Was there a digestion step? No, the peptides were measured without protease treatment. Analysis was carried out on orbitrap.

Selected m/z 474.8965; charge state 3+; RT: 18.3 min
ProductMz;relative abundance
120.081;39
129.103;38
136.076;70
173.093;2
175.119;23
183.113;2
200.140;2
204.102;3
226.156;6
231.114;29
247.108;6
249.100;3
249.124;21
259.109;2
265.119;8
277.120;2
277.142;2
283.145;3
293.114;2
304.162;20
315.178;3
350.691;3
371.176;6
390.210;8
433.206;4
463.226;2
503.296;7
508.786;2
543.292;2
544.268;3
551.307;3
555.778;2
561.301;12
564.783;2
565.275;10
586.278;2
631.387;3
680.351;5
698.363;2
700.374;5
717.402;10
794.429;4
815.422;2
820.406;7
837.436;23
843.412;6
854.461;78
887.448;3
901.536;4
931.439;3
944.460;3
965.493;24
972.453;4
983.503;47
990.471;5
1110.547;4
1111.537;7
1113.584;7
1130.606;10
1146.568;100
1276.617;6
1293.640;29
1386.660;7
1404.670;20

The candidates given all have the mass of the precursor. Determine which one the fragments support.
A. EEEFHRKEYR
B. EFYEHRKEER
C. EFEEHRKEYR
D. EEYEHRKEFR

EFYEHRKEER, candidate B. How many b and y ions match? 2 for A, 10 for B, 4 for C and 3 for D.

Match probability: 0.99
Matched peaks:
* 1146.568 = y8
* 854.461 = y6
* 136.076 = Y immonium
* 983.503 = y7
* 120.081 = F immonium
* 1293.640 = y9
* 965.493 = y7-H2O
* 837.436 = y6-NH3
* 175.119 = y1
* 249.124 = a2
* 304.162 = y2
* 561.301 = y4
* 717.402 = y5
* 565.275 = y8-NH3 2+
* 265.119 = internal-YE-CO
* 1276.617 = y9-NH3
* 700.374 = y5-NH3
* 433.206 = y3
* 551.307 = internal-EHRK
* 350.691 = y5-NH3 2+
* 277.120 = b2
* 259.109 = b2-H2O
* 564.783 = y8-H2O 2+
* 543.292 = y4-H2O
* 586.278 = internal-YEHR
* 293.114 = internal-YE